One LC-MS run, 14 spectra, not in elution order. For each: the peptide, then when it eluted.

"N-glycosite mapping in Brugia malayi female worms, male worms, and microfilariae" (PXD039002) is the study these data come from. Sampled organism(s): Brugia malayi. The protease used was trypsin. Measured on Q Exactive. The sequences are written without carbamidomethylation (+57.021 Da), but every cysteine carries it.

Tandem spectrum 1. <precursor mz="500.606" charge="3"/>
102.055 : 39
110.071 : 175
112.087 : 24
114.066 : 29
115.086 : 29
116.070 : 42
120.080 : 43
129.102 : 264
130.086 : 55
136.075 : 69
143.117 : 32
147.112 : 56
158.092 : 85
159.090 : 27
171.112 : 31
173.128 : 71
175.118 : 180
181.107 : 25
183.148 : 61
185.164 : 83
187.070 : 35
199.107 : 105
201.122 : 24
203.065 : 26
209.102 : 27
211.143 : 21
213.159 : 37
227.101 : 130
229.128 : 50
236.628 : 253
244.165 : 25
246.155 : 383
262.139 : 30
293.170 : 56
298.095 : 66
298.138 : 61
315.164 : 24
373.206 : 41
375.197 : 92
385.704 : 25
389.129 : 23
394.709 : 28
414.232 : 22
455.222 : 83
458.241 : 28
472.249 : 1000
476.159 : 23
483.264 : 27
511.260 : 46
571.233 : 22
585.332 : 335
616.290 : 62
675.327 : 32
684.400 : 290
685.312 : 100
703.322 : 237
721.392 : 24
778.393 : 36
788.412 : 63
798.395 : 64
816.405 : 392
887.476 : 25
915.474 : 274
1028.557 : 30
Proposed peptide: KVGESDSIVLPEAR
Probability correct: 99%
Fragment matches: 175.118 y1; 246.155 y2; 375.197 y3; 472.249 y4; 236.628 y4^2+; 585.332 y5; 293.170 y5^2+; 684.400 y6; 414.232 b4; 616.290 b6; 703.322 b7; 816.405 b8; 915.474 b9; 458.241 b9^2+; 1028.557 b10; 158.092 y1-NH3; 229.128 y2-NH3; 455.222 y4-NH3; 211.143 b2-NH3; 199.107 b4-NH3^2+; 685.312 b7-H2O; 798.395 b8-H2O; 675.327 a7; 788.412 a8; 887.476 a9; 173.128 internal SI-CO; 185.164 internal IV-CO; 187.070 internal GE; 201.122 internal SI; 203.065 internal SD; 213.159 internal IV; 227.101 internal PE; 298.138 internal PEA; 389.129 internal GESD; 102.055 immonium E; 112.087 immonium R-NH3
Probably mixed in: RPQEPIYLEPEK, charge 3, m/z 500.27; its peaks: 147.112 y1; 373.206 y3; 511.260 b4; 721.392 b6; 778.393 y6
Eluted at 139.0 min

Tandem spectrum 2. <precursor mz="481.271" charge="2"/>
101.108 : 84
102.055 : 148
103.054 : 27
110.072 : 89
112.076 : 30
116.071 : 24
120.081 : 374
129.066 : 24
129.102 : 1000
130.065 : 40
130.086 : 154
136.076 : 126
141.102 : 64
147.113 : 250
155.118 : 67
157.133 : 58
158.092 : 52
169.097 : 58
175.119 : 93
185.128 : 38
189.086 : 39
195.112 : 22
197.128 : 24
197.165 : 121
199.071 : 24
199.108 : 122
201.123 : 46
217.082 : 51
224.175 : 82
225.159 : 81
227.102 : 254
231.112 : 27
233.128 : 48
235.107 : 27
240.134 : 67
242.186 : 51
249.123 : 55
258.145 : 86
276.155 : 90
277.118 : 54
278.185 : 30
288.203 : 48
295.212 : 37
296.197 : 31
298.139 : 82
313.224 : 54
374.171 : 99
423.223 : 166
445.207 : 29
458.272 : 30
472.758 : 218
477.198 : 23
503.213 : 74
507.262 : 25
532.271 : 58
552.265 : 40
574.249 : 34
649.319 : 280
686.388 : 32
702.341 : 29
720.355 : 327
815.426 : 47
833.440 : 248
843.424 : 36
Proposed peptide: KLAPEFEK
Probability correct: 99%
Fragment matches: 147.113 y1; 276.155 y2; 423.223 y3; 552.265 y4; 649.319 y5; 720.355 y6; 833.440 y7; 242.186 b2; 313.224 b3; 686.388 b6; 815.426 b7; 129.102 y1-H2O; 130.086 y1-NH3; 258.145 y2-H2O; 702.341 y6-H2O; 224.175 b2-H2O; 225.159 b2-NH3; 295.212 b3-H2O; 296.197 b3-NH3; 197.128 b4-NH3^2+; 101.108 a1; 472.758 parent-NH3^2+; 141.102 internal AP-CO; 157.133 internal LA-CO; 169.097 internal AP; 185.128 internal LA; 199.108 internal PE-CO; 227.102 internal PE; 249.123 internal EF-CO; 277.118 internal EF; 298.139 internal APE; 374.171 internal PEF; 445.207 internal APEF; 503.213 internal PEFE; 102.055 immonium E; 120.081 immonium F
Eluted at 137.5 min

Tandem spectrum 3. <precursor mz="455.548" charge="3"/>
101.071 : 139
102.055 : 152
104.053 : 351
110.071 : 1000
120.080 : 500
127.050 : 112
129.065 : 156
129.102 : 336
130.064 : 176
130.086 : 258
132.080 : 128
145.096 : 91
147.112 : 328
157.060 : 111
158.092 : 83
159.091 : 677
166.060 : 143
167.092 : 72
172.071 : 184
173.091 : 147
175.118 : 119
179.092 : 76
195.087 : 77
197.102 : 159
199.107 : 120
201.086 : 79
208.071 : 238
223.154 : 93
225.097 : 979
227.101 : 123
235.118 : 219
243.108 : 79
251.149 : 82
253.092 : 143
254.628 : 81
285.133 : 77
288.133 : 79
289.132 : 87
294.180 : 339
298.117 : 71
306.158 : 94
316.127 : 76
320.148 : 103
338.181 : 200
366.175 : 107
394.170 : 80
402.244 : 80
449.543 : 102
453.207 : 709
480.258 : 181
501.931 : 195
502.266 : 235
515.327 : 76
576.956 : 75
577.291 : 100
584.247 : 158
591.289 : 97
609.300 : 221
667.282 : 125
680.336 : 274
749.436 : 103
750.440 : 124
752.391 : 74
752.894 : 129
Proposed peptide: SHLDMTAEWFK
Probability correct: 99%
Fragment matches: 147.112 y1; 294.180 y2; 480.258 y3; 609.300 y4; 680.336 y5; 225.097 b2; 338.181 b3; 453.207 b4; 584.247 b5; 129.102 y1-H2O; 130.086 y1-NH3; 591.289 y4-H2O; 667.282 b6-H2O; 197.102 a2; 449.543 parent-H2O^3+; 145.096 internal TA-CO; 173.091 internal TA; 201.086 internal AE; 223.154 internal HL-CO; 251.149 internal HL; 288.133 internal EW-CO; 298.117 internal EW-H2O; 316.127 internal EW; 366.175 internal HLD; 102.055 immonium E; 104.053 immonium M; 110.071 immonium H; 120.080 immonium F; 159.091 immonium W
Probably mixed in: AGNAPEFHDKPHIVQR, charge 4, m/z 454.74; its peaks: 129.065 b2; 175.118 y1; 243.108 b3; 402.244 y3; 515.327 y4; 749.436 y6
Eluted at 155.6 min

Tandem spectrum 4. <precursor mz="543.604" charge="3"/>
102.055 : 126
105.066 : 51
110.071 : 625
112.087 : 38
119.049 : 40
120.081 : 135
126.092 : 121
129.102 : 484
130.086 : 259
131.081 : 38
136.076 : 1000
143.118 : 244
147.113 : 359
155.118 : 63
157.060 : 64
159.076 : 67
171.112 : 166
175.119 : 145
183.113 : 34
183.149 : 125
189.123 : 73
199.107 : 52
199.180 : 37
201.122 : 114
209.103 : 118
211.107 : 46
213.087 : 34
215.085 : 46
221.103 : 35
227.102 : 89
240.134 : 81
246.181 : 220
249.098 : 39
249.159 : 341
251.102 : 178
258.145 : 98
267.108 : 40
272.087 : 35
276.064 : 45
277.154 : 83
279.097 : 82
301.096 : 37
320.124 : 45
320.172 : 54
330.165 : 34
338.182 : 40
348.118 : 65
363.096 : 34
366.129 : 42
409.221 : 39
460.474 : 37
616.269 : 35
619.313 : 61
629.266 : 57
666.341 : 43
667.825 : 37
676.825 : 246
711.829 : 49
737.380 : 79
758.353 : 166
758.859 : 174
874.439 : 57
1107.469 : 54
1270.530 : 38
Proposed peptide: LYDYSLHATGFDVK
Probability correct: 99%
Fragment matches: 147.113 y1; 246.181 y2; 666.341 y6; 737.380 y7; 874.439 y8; 619.313 y11^2+; 676.825 y12^2+; 758.353 y13^2+; 277.154 b2; 129.102 y1-H2O; 130.086 y1-NH3; 667.825 y12-H2O^2+; 249.159 a2; 131.081 internal TG-CO; 159.076 internal TG; 183.113 internal SL-H2O; 201.122 internal SL; 209.103 internal HA; 251.102 internal YS; 279.097 internal YD; 320.124 internal GFD; 320.172 internal SLH-H2O; 338.182 internal SLH; 348.118 internal DYS-H2O; 366.129 internal DYS; 409.221 internal SLHA; 110.071 immonium H; 120.081 immonium F; 136.076 immonium Y; 758.859 y13^2+ M+1
Eluted at 148.1 min

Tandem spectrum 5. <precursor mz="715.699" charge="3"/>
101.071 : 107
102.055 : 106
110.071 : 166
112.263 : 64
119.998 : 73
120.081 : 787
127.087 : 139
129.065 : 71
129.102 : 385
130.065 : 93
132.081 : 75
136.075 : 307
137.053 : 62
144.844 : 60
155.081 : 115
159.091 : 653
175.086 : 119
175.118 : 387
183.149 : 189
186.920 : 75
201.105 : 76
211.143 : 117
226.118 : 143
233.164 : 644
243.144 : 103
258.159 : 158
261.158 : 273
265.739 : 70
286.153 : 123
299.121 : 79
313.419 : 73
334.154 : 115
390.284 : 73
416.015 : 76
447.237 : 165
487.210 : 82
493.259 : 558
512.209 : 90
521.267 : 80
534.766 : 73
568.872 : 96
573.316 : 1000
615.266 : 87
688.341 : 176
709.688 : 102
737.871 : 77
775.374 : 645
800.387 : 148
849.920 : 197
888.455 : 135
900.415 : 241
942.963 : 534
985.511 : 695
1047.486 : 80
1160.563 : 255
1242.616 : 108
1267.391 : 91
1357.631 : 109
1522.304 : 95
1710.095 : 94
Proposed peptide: IFWVNKDEQPLSDGPMLR
Probability correct: 99%
Fragment matches: 175.118 y1; 573.316 y5; 688.341 y6; 775.374 y7; 888.455 y8; 985.511 y9; 493.259 y9^2+; 1242.616 y11; 1357.631 y12; 800.387 y14^2+; 849.920 y15^2+; 942.963 y16^2+; 261.158 b2; 447.237 b3; 1160.563 b9; 243.144 b2-H2O; 233.164 a2; 709.688 parent-H2O^3+; 127.087 internal GP-CO; 155.081 internal GP; 183.149 internal PL-CO; 211.143 internal PL; 226.118 internal QP; 258.159 internal WV-CO; 286.153 internal WV; 334.154 internal FW; 487.210 internal NKDE; 101.071 immonium Q; 102.055 immonium E; 120.081 immonium F; 159.091 immonium W
Eluted at 160.1 min

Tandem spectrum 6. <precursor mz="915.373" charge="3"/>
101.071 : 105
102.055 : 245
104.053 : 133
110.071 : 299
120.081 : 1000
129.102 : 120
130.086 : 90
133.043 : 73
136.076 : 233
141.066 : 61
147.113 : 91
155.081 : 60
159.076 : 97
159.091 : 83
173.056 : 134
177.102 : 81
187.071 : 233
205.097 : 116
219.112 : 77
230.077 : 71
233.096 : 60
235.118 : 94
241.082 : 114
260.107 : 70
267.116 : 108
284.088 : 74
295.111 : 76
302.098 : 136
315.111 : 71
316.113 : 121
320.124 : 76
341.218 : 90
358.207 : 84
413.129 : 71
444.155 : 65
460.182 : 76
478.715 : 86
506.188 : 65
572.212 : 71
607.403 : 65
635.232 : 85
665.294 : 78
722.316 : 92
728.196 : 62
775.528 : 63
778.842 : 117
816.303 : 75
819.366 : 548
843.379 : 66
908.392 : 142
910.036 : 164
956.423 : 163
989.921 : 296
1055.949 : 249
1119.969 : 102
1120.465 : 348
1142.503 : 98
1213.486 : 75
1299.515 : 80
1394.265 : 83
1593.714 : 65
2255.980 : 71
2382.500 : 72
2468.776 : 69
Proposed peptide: FGDGEEMYMQGDEIWHPGCEQTK
Probability correct: 99%
Fragment matches: 147.113 y1; 665.294 y5; 722.316 y6; 819.366 y7; 956.423 y8; 478.715 y8^2+; 1142.503 y9; 778.842 y13^2+; 908.392 y15^2+; 989.921 y16^2+; 1119.969 y18^2+; 205.097 b2; 320.124 b3; 506.188 b5; 635.232 b6; 1299.515 b22^2+; 129.102 y1-H2O; 130.086 y1-NH3; 358.207 y3-H2O; 177.102 a2; 155.081 internal PG; 159.076 internal GE-CO; 173.056 internal GD; 187.071 internal GE; 230.077 internal GDG; 235.118 internal HP; 260.107 internal MQ; 267.116 internal MY-CO; 284.088 internal DGE-H2O; 295.111 internal MY; 302.098 internal DGE; 315.111 internal PGC; 316.113 internal GEE; 444.155 internal PGCE; 572.212 internal PGCEQ; 101.071 immonium Q; 102.055 immonium E; 104.053 immonium M; 110.071 immonium H; 120.081 immonium F; 133.043 immonium C(cam); 136.076 immonium Y; 159.091 immonium W
Eluted at 148.1 min

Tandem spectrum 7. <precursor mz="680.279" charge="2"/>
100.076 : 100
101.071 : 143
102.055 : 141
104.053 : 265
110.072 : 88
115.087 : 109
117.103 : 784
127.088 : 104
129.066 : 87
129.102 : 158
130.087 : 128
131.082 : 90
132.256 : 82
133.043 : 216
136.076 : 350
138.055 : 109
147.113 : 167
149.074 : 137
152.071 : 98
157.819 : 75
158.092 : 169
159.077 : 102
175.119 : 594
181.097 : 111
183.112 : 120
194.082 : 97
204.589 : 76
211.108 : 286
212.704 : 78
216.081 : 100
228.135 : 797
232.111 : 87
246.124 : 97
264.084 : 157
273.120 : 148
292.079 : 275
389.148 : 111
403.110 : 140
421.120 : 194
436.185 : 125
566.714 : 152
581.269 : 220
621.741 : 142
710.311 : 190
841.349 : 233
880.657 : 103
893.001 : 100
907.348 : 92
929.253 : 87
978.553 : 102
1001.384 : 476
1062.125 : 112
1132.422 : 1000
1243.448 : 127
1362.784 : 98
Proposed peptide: VQMCMEQYDR
Probability correct: 99%
Fragment matches: 175.119 y1; 581.269 y4; 710.311 y5; 841.349 y6; 1001.384 y7; 1132.422 y8; 566.714 y8^2+; 228.135 b2; 907.348 b7; 158.092 y1-NH3; 273.120 y2-NH3; 436.185 y3-NH3; 1243.448 y9-NH3; 621.741 y9-H2O^2+; 211.108 b2-NH3; 264.084 internal MC-CO; 292.079 internal MC; 389.148 internal MEQ; 403.110 internal CME-H2O; 421.120 internal CME; 101.071 immonium Q; 102.055 immonium E; 104.053 immonium M; 133.043 immonium C(cam); 136.076 immonium Y
Eluted at 113.0 min

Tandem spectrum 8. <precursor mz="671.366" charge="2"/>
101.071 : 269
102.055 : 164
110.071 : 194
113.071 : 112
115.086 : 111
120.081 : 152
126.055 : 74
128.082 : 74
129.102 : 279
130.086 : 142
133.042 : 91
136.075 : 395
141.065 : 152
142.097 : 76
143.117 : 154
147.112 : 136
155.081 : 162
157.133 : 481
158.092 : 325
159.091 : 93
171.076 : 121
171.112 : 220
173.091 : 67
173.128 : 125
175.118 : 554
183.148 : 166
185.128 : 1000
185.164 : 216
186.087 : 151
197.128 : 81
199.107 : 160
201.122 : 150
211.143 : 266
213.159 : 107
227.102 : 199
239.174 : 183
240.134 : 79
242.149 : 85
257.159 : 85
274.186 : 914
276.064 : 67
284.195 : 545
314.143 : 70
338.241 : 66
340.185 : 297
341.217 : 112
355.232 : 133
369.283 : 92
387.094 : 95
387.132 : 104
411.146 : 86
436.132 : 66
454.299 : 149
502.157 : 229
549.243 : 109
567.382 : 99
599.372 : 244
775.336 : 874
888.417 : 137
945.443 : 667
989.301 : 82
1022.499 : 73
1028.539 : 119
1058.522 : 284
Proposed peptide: LAVIGLPECDVR
Probability correct: 99%
Fragment matches: 175.118 y1; 274.186 y2; 549.243 y4; 775.336 y6; 888.417 y7; 945.443 y8; 1058.522 y9; 185.128 b2; 284.195 b3; 454.299 b5; 567.382 b6; 158.092 y1-NH3; 257.159 y2-NH3; 157.133 a2; 143.117 internal AV-CO; 171.112 internal AV; 183.148 internal LP-CO; 185.164 internal VI-CO; 199.107 internal PE-CO; 211.143 internal LP; 213.159 internal VI; 227.102 internal PE; 276.064 internal CD; 340.185 internal LPE; 341.217 internal AVIG; 387.132 internal PEC; 502.157 internal PECD; 102.055 immonium E; 133.042 immonium C(cam)
Eluted at 137.1 min

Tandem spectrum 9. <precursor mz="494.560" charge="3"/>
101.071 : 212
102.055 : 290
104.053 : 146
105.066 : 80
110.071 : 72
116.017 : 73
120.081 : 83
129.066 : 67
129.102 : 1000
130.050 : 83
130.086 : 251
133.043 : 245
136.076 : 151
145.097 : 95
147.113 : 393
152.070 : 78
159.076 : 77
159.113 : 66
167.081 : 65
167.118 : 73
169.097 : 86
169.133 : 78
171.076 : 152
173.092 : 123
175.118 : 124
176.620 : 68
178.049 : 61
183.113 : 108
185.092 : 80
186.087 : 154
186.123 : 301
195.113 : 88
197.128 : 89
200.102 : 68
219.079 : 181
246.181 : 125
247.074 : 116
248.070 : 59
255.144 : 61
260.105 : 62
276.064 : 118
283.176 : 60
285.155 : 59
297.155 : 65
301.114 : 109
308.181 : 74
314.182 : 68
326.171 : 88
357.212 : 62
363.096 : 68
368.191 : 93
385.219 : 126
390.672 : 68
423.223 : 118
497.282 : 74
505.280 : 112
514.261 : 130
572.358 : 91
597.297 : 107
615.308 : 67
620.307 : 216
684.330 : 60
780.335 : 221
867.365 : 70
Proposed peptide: KGQAETSCDMQVK
Probability correct: 99%
Fragment matches: 147.113 y1; 246.181 y2; 505.280 y4; 620.307 y5; 780.335 y6; 390.672 y6^2+; 867.365 y7; 186.123 b2; 314.182 b3; 385.219 b4; 514.261 b5; 615.308 b6; 129.102 y1-H2O; 130.086 y1-NH3; 357.212 y3-NH3; 169.097 b2-NH3; 297.155 b3-NH3; 368.191 b4-NH3; 597.297 b6-H2O; 684.330 b7-H2O; 363.096 internal SCD; 101.071 immonium Q; 102.055 immonium E; 104.053 immonium M; 133.043 immonium C(cam)
Eluted at 120.8 min

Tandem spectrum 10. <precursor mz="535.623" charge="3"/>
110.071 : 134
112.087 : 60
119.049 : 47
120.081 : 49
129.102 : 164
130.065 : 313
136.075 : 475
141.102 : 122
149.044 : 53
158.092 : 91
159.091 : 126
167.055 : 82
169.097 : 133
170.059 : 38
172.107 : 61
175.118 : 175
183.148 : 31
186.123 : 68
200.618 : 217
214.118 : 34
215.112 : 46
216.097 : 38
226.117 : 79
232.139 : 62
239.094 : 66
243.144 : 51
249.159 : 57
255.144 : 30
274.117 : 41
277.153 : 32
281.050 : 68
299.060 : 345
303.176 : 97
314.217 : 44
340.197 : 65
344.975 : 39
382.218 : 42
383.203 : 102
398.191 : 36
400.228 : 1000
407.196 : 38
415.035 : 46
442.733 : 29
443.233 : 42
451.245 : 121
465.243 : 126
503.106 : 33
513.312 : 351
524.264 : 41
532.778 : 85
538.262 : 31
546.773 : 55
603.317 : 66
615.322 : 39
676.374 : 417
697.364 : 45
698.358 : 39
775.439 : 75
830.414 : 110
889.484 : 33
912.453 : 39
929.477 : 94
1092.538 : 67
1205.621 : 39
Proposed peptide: KGKDWTNVYLPAGR
Probability correct: 99%
Fragment matches: 175.118 y1; 232.139 y2; 303.176 y3; 400.228 y4; 200.618 y4^2+; 513.312 y5; 676.374 y6; 775.439 y7; 889.484 y8; 186.123 b2; 314.217 b3; 615.322 b5; 830.414 b7; 929.477 b8; 465.243 b8^2+; 1092.538 b9; 546.773 b9^2+; 1205.621 b10; 603.317 b10^2+; 158.092 y1-NH3; 215.112 y2-NH3; 382.218 y4-H2O; 383.203 y4-NH3; 169.097 b2-NH3; 698.358 b6-H2O; 407.196 b7-NH3^2+; 912.453 b8-NH3; 538.262 b9-NH3^2+; 214.118 internal NV; 216.097 internal TN; 226.117 internal PAG; 249.159 internal YL-CO; 277.153 internal YL; 112.087 immonium R-NH3; 136.075 immonium Y; 159.091 immonium W
Eluted at 154.1 min

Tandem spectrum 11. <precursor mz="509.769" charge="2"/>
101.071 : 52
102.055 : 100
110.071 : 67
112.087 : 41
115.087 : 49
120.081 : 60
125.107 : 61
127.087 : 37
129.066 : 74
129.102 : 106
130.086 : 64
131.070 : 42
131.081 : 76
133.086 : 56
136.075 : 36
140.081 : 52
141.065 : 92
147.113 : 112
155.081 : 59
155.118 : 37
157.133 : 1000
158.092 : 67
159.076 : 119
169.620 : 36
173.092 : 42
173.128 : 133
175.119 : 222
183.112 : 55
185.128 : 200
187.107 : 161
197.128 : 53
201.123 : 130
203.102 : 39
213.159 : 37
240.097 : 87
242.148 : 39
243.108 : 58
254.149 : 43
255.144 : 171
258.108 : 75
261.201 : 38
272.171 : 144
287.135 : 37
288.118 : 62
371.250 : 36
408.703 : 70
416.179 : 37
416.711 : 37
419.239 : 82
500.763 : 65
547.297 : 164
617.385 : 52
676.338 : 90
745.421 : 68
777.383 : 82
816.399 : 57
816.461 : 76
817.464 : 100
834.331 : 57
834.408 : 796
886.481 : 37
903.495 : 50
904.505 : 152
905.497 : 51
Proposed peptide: AIGTEQFPR
Probability correct: 99%
Fragment matches: 175.119 y1; 272.171 y2; 419.239 y3; 547.297 y4; 676.338 y5; 777.383 y6; 834.408 y7; 185.128 b2; 242.148 b3; 158.092 y1-NH3; 255.144 y2-NH3; 816.399 y7-H2O; 408.703 y7-H2O^2+; 157.133 a2; 500.763 parent-H2O^2+; 131.081 internal GT-CO; 141.065 internal GT-H2O; 159.076 internal GT; 240.097 internal EQ-H2O; 258.108 internal EQ; 288.118 internal GTE; 416.179 internal GTEQ; 101.071 immonium Q; 102.055 immonium E; 112.087 immonium R-NH3; 120.081 immonium F
Eluted at 117.0 min

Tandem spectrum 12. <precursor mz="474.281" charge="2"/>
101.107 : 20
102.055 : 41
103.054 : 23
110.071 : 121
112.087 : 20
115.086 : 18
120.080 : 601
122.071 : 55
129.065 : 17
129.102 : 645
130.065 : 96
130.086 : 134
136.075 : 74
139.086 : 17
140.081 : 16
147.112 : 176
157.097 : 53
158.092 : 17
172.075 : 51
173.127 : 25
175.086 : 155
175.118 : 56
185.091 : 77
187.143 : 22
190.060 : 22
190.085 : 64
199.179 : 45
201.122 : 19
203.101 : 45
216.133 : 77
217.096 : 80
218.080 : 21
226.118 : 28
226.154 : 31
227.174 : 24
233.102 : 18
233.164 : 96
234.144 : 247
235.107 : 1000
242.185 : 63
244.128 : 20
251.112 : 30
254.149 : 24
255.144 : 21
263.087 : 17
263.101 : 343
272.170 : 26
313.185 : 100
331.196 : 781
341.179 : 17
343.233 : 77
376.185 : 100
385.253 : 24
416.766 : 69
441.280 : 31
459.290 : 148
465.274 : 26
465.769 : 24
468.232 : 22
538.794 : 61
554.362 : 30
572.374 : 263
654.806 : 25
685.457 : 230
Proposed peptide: DFILKPSK
Probability correct: 99%
Fragment matches: 147.112 y1; 234.144 y2; 331.196 y3; 459.290 y4; 572.374 y5; 685.457 y6; 343.233 y6^2+; 416.766 y7^2+; 263.101 b2; 376.185 b3; 129.102 y1-H2O; 130.086 y1-NH3; 216.133 y2-H2O; 313.185 y3-H2O; 441.280 y4-H2O; 554.362 y5-H2O; 235.107 a2; 465.274 parent-H2O^2+; 465.769 parent-NH3^2+; 157.097 internal PS-CO; 185.091 internal PS; 199.179 internal IL-CO; 226.154 internal KP; 227.174 internal IL; 242.185 internal LK; 101.107 immonium K; 120.080 immonium F
Eluted at 139.2 min

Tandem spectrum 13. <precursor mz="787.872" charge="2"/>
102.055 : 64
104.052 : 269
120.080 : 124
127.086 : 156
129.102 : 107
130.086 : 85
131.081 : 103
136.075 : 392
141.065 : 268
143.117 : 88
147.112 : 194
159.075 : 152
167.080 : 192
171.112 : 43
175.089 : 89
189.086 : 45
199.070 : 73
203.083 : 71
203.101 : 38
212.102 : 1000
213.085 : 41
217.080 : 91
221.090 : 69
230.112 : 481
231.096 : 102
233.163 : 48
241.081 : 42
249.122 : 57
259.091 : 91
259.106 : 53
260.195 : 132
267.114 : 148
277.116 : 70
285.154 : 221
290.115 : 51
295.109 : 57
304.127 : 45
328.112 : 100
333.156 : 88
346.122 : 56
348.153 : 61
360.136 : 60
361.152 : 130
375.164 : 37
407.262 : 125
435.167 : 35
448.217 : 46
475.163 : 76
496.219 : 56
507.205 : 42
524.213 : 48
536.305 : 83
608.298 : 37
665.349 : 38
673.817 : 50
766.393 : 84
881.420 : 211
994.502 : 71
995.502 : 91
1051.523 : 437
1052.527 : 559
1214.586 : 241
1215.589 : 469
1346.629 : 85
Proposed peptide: ASAMYGIDTEEFLK
Probability correct: 99%
Fragment matches: 147.112 y1; 260.195 y2; 407.262 y3; 536.305 y4; 665.349 y5; 766.393 y6; 881.420 y7; 994.502 y8; 1051.523 y9; 1214.586 y10; 159.075 b2; 230.112 b3; 361.152 b4; 524.213 b5; 129.102 y1-H2O; 130.086 y1-NH3; 141.065 b2-H2O; 212.102 b3-H2O; 131.081 a2; 333.156 a4; 496.219 a5; 143.117 internal GI-CO; 171.112 internal GI; 175.089 internal AM-CO; 189.086 internal DT-CO; 199.070 internal DT-H2O; 203.083 internal AM; 203.101 internal TE-CO; 213.085 internal TE-H2O; 217.080 internal DT; 221.090 internal YG; 231.096 internal TE; 241.081 internal EE-H2O; 249.122 internal EF-CO; 259.091 internal EE; 259.106 internal EF-H2O; 267.114 internal MY-CO; 277.116 internal EF; 290.115 internal SAM; 295.109 internal MY; 328.112 internal DTE-H2O; 346.122 internal DTE; 360.136 internal TEE; 475.163 internal DTEE; 507.205 internal TEEF; 102.055 immonium E; 104.052 immonium M; 120.080 immonium F; 136.075 immonium Y; 1052.527 y9 M+1
Eluted at 140.6 min

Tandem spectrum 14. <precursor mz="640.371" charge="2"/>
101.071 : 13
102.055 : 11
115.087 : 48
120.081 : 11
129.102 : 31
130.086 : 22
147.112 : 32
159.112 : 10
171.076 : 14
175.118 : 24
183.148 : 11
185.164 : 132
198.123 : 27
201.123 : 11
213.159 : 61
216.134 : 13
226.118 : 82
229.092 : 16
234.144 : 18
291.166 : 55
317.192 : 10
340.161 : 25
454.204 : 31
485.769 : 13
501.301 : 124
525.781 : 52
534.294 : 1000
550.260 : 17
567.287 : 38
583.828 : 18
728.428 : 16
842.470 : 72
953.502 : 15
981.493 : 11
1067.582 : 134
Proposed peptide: IVPQNNLPLGSK
Probability correct: 99%
Fragment matches: 147.112 y1; 234.144 y2; 291.166 y3; 501.301 y5; 728.428 y7; 842.470 y8; 485.769 y9^2+; 1067.582 y10; 534.294 y10^2+; 583.828 y11^2+; 213.159 b2; 129.102 y1-H2O; 130.086 y1-NH3; 216.134 y2-H2O; 953.502 y9-NH3; 525.781 y10-NH3^2+; 185.164 a2; 198.123 internal PQ-CO; 226.118 internal PQ; 229.092 internal NN; 340.161 internal PQN; 454.204 internal PQNN; 567.287 internal PQNNL; 101.071 immonium Q
Eluted at 117.1 min